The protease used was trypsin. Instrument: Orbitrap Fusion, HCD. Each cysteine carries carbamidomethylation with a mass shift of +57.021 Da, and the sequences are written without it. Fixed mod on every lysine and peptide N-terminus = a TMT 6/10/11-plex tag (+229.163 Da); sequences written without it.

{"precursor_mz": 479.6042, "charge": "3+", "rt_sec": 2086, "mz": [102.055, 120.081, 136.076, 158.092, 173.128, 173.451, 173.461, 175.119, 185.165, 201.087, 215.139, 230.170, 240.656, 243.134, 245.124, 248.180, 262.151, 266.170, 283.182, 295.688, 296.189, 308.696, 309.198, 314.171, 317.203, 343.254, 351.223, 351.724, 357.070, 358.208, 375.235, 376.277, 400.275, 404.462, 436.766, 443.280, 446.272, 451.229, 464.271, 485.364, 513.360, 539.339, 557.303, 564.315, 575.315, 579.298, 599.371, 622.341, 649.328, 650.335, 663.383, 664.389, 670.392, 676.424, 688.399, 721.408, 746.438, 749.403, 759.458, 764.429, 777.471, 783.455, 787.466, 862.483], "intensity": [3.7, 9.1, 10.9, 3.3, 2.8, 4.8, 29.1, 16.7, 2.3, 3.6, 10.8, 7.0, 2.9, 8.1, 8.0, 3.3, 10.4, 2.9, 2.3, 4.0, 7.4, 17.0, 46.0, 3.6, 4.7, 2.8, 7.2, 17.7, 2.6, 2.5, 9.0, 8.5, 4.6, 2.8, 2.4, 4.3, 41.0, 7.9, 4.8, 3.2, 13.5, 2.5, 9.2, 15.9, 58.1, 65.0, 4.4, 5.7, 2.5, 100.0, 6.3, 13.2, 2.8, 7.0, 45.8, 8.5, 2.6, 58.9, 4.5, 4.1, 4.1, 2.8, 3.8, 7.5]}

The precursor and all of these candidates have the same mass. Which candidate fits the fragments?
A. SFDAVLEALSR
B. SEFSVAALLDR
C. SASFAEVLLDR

A.

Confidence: 99%
Assignments:
102.06 → imm(E)
120.08 → imm(F)
158.09 → y1-17
175.12 → y1
201.09 → internal EA
215.14 → internal LE-28
230.17 → whole tag
243.13 → internal LE
245.12 → y2-17
262.15 → y2
314.17 → internal LEA
317.20 → b1
358.21 → y3-17
375.24 → y3
446.27 → y4
464.27 → b2
557.30 → y5-18
575.32 → y5
579.30 → b3
622.34 → a4
650.34 → b4
670.39 → y6-18
688.40 → y6
721.41 → a5
749.40 → b5
787.47 → y7
862.48 → b6